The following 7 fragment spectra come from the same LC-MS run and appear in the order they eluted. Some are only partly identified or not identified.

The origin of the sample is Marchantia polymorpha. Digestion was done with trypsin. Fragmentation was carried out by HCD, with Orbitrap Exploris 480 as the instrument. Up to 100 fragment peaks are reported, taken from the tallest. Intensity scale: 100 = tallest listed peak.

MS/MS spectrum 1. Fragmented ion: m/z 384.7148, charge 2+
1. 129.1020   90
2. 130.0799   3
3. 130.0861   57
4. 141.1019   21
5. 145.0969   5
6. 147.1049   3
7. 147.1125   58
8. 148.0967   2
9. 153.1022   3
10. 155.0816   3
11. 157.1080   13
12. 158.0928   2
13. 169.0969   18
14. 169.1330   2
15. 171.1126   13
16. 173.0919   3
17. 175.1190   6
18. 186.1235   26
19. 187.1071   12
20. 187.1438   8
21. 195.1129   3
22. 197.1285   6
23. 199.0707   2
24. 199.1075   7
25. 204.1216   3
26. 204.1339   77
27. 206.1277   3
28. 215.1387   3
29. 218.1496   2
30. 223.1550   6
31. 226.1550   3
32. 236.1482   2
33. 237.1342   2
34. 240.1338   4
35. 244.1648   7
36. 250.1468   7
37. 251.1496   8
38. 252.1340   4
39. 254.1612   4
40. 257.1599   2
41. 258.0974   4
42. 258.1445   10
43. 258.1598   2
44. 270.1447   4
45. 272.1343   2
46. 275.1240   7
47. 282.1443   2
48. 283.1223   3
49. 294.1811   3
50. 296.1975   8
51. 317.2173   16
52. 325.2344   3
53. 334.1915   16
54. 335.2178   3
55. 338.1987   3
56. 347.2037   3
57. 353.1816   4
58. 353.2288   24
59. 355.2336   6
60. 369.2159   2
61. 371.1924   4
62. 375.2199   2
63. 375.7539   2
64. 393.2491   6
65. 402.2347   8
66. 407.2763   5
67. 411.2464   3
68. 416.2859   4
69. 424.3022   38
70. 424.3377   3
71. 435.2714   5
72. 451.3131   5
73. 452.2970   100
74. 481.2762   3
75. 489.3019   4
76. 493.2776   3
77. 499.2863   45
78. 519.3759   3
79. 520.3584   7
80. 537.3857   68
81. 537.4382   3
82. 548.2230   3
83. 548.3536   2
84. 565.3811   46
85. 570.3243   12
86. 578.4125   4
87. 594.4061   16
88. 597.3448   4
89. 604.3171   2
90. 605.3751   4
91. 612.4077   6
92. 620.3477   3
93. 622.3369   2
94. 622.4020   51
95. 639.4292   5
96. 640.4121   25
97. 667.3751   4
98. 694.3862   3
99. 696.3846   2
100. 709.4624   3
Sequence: TPAPPSAK
Probability: 0.90
Error: -3.5 ppm | Intensity explained: 29% | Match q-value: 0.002 | Measured neutral mass: 767.415 Da
Peaks accounted for: 147.1125 [y1 +K], 218.1496 [y2 +A], 402.2347 [y4 +PS], 499.2863 [y5 +P], 250.1468 [y5++], 570.3243 [y6 +A], 667.3751 [y7 +P], 334.1915 [y7++], 199.1075 [b2 +TP], 270.1447 [b3 +A], 129.1020 [y1-H2O], 130.0861 [y1-NH3], 481.2762 [y5-H2O], 252.1340 [b3-H2O], 171.1126 [a2], 282.1443 [PPS internal], 353.1816 [APPS internal]
Likely co-fragmented peptide: RPVVIGK (2+), giving 204.1339 [y2], 254.1612 [b2], 317.2173 [y3], 353.2288 [b3], 416.2859 [y4], 452.2970 [b4], 565.3811 [b5], 612.4077 [y6], 622.4020 [b6]

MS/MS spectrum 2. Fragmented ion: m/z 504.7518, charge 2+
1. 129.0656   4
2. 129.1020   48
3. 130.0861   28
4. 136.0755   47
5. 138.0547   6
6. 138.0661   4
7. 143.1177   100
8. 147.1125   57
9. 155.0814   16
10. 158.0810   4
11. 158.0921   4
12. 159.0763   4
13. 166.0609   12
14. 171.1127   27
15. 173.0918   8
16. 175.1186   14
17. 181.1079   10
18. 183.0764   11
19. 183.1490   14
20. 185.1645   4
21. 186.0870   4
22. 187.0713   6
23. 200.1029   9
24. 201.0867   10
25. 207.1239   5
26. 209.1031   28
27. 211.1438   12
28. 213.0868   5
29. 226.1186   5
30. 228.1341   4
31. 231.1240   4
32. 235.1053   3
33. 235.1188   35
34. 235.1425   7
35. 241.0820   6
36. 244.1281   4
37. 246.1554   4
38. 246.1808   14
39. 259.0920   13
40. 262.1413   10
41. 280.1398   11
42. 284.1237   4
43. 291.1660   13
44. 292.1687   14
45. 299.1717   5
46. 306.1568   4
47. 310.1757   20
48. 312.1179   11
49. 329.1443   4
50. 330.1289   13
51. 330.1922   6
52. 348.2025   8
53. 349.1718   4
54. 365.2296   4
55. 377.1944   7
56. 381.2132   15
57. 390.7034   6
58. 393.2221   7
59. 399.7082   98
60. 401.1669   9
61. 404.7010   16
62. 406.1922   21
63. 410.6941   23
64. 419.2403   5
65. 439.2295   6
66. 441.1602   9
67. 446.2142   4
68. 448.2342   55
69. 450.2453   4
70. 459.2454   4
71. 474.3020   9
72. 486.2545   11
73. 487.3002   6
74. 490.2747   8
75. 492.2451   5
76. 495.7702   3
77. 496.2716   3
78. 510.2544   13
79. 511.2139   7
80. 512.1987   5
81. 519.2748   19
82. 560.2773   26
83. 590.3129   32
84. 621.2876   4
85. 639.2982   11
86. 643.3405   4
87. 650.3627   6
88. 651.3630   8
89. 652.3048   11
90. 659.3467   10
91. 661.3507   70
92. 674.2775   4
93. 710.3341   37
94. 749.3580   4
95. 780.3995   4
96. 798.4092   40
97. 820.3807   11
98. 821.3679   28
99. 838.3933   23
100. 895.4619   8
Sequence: AVQAEEAYK
Probability: 0.99
Error: -3.3 ppm | Intensity explained: 37% | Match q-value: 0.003 | Measured neutral mass: 1007.489 Da
Peaks accounted for: 147.1125 [y1 +K], 310.1757 [y2 +Y], 381.2132 [y3 +A], 510.2544 [y4 +E], 639.2982 [y5 +E], 710.3341 [y6 +A], 838.3933 [y7 +Q], 171.1127 [b2 +AV], 299.1717 [b3 +Q], 129.1020 [y1-H2O], 130.0861 [y1-NH3], 492.2451 [y4-H2O], 621.2876 [y5-H2O], 820.3807 [y7-H2O], 821.3679 [y7-NH3], 410.6941 [y7-H2O++], 143.1177 [a2], 312.1179 [AEE-H2O internal], 329.1443 [QAE internal], 330.1289 [AEE internal], 401.1669 [AEEA internal], 136.0755 [immonium Y]
Likely co-fragmented peptide: LPHAAIGSDK (2+), giving 211.1438 [b2], 262.1413 [y2], 348.2025 [b3], 349.1718 [y3], 406.1922 [y4], 419.2403 [b4], 490.2747 [b5], 519.2748 [y5], 590.3129 [y6], 661.3507 [y7], 798.4092 [y8], 895.4619 [y9]

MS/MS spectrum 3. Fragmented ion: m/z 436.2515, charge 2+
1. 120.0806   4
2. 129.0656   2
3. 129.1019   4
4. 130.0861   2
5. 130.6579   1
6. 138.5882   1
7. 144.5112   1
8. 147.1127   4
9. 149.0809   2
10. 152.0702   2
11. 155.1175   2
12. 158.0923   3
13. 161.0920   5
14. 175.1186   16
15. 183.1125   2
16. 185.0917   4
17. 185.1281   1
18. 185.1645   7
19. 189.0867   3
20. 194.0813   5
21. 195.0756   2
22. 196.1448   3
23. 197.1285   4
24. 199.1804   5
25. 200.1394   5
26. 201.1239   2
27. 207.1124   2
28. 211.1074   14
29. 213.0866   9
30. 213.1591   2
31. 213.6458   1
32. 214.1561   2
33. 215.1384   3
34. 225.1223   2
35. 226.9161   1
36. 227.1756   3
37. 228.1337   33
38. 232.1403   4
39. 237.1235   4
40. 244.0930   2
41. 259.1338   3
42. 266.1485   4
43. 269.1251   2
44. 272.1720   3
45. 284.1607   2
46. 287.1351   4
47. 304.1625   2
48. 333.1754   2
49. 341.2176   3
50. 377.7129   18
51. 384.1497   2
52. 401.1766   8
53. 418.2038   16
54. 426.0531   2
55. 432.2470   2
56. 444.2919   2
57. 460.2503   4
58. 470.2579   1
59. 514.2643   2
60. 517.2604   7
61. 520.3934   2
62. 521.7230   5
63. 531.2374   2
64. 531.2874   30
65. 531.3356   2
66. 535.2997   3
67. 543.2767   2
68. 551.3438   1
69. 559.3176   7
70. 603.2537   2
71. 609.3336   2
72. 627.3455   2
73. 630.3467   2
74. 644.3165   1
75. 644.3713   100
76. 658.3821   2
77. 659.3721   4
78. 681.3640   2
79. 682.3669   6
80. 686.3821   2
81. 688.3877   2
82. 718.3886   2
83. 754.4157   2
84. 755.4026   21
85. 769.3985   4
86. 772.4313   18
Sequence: VQLINER
Probability: 0.98
Error: -4.4 ppm | Intensity explained: 64% | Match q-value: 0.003 | Measured neutral mass: 870.488 Da
Peaks accounted for: 175.1186 [y1 +R], 304.1625 [y2 +E], 418.2038 [y3 +N], 531.2874 [y4 +I], 266.1485 [y4++], 644.3713 [y5 +L], 772.4313 [y6 +Q], 228.1337 [b2 +VQ], 341.2176 [b3 +L], 158.0923 [y1-NH3], 287.1351 [y2-NH3], 401.1766 [y3-NH3], 514.2643 [y4-NH3], 627.3455 [y5-NH3], 754.4157 [y6-H2O], 755.4026 [y6-NH3], 377.7129 [y6-H2O++], 211.1074 [b2-NH3], 200.1394 [a2], 199.1804 [LI-CO internal], 227.1756 [LI internal], 244.0930 [NE internal], 470.2579 [LINE internal]

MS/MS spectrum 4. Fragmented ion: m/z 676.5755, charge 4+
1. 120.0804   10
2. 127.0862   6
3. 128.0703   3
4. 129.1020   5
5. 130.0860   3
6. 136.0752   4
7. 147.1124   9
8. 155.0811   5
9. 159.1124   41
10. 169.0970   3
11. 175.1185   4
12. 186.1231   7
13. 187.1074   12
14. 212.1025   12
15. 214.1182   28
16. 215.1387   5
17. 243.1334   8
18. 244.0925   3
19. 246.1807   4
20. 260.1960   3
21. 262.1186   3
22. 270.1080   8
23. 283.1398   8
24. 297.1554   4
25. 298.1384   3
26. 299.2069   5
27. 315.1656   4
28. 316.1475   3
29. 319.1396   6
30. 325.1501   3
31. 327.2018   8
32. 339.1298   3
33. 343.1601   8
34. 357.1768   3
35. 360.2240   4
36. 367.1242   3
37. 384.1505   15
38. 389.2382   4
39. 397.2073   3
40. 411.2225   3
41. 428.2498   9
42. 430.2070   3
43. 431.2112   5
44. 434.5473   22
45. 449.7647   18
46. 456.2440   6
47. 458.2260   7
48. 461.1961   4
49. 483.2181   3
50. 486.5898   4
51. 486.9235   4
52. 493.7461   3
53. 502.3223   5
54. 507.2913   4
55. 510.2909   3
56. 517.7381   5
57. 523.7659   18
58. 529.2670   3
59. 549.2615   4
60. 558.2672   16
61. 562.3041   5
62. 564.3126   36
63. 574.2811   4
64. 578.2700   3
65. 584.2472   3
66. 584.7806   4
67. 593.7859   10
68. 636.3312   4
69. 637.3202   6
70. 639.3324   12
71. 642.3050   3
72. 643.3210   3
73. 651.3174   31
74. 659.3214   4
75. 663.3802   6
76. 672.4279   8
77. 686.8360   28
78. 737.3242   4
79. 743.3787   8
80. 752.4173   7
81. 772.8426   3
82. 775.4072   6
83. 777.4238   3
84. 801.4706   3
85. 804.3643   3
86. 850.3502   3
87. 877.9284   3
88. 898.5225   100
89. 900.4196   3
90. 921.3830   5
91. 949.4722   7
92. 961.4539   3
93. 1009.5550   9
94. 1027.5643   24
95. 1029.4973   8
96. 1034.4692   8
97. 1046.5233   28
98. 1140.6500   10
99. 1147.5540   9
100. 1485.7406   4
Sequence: unknown
Measured neutral mass: 2702.273 Da
A peptide near this m/z would explain some peaks: GGVLEPEGLIEIK (2+), giving 147.1124 [y1], 214.1182 [b3], 260.1960 [y2], 327.2018 [b4], 389.2382 [y3], 456.2440 [b5], 502.3223 [y4], 672.4279 [y6], 801.4706 [y7], 898.5225 [y8], 1027.5643 [y9], 1140.6500 [y10]

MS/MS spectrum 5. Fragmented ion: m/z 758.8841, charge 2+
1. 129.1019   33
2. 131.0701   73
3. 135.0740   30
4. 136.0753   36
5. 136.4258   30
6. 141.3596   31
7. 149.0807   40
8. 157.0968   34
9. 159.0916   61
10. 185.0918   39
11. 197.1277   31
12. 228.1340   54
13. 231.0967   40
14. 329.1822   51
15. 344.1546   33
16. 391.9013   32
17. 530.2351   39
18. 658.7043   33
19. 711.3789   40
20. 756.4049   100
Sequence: not identified
Measured neutral mass: 1515.754 Da

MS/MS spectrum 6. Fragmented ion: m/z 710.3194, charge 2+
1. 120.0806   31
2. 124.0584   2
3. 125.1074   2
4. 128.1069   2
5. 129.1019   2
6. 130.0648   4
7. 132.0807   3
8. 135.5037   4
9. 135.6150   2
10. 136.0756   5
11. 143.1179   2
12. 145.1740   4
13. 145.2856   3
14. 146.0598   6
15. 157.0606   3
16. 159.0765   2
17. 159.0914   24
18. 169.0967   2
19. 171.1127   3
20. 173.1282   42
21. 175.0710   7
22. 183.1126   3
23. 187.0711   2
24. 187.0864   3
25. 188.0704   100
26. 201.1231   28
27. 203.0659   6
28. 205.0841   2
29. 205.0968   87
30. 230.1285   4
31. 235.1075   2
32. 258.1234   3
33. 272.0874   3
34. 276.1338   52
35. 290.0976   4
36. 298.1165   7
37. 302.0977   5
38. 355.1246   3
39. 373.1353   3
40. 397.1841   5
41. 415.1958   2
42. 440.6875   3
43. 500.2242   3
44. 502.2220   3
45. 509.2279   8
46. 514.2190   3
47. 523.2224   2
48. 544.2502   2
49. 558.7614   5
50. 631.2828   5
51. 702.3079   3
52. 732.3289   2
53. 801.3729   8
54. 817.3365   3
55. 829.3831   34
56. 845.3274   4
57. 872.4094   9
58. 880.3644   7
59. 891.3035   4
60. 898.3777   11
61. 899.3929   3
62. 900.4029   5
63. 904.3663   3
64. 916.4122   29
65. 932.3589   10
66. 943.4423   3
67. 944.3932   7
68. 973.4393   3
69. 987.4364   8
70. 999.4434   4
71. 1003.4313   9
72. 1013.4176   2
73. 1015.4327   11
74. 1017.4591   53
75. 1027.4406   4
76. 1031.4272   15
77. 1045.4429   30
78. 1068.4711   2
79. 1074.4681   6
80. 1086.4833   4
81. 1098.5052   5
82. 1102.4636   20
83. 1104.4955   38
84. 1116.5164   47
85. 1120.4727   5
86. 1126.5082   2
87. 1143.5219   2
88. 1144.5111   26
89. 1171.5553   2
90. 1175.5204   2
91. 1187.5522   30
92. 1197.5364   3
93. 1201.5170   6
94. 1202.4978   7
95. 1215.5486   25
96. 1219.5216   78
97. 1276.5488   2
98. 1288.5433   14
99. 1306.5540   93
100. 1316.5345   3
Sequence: none found
Measured neutral mass: 1418.624 Da

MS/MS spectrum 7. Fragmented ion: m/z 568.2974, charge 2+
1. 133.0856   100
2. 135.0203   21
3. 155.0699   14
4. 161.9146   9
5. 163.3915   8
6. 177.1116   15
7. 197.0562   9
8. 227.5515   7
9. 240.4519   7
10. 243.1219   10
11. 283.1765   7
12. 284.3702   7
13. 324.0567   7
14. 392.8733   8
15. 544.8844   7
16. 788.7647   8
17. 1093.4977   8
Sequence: unidentified
Measured neutral mass: 1134.580 Da